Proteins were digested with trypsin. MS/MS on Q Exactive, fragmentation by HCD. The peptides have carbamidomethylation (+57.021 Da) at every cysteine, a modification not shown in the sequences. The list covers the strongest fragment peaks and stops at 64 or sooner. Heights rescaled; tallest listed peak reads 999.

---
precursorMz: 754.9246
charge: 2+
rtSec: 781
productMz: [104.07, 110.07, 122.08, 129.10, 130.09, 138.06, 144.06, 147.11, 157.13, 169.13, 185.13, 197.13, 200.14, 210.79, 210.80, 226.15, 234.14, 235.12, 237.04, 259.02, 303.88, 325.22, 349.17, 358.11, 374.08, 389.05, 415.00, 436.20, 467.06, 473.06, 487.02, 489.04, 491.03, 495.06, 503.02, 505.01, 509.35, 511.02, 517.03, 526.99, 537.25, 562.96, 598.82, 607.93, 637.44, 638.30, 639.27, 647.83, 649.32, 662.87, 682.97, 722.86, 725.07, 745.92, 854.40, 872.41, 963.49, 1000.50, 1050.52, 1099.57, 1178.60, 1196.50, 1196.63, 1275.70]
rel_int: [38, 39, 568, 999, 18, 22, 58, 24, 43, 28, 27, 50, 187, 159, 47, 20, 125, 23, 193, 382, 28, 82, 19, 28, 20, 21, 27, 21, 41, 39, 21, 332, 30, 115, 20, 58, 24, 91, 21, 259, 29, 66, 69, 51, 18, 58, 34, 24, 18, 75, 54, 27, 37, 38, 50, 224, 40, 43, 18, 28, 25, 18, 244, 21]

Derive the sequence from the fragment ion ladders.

Precursor record: m/z 754.9246 | charge 2+ | neutral mass 1507.835 Da.

y-ion ladder, read starting at the C-terminus, from H2O plus a proton (19.018):
y1 147.11: +128.09 = K
y2 234.14: +87.03 = S
y3 349.17: +115.03 = D
y4 436.20: +87.03 = S
y5 537.25: +101.05 = T
y6 638.30: +101.05 = T
y8 872.41: +234.11 = a gap (could be A + Y, or F + S, or H + P, in either order)
y9 1000.50: +128.09 = K
y10 1099.57: +99.07 = V
y11 1196.63: +97.06 = P
Gap from the last y ion to MH+: 312.21 = perhaps R + R

b ladder, read from the N-terminal end, beginning with a proton (1.007):
b2 185.13: +184.12 = a gap (could be A + L/I, in either order)
b? 509.35: +324.22 = a gap, left open
b? 637.44: +128.09 = K
b? 1275.70: +638.26 = a gap, left open
Subtracting water and the last b ion from MH+: 215.13 = a gap (could be K + S, in either order)

From b 185.13, y 1196.63 and the neutral mass: 128.09 = K

These singly charged ions give only part of the sequence: [184.12]KPVK[234.11]TTSDSK.

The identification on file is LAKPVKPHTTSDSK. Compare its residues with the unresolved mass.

184.12: LA, 184.121 by calculation
234.11: PH, 234.112 by calculation
Its calculated mass is 1507.836 Da, and the precursor gives 1507.835.

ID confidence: 0.99
Marked peaks: 147.11 is y1+; 234.14 is y2+; 349.17 is y3+; 436.20 is y4+; 537.25 is y5+; 638.30 is y6+; 872.41 is y8+; 1000.50 is y9+; 1099.57 is y10+; 1196.63 is y11+; 598.82 is y11++; 662.87 is y12++; 185.13 is b2+; 509.35 is b5+; 637.44 is b6+; 1275.70 is b12+; 129.10 is y1-H2O+; 130.09 is y1-NH3+; 854.40 is y8-H2O+; 157.13 is a2+; 745.92 is prec-H2O++; 325.22 is int(KPV); 639.27 is int(PHTTSD); 110.07 is immonium H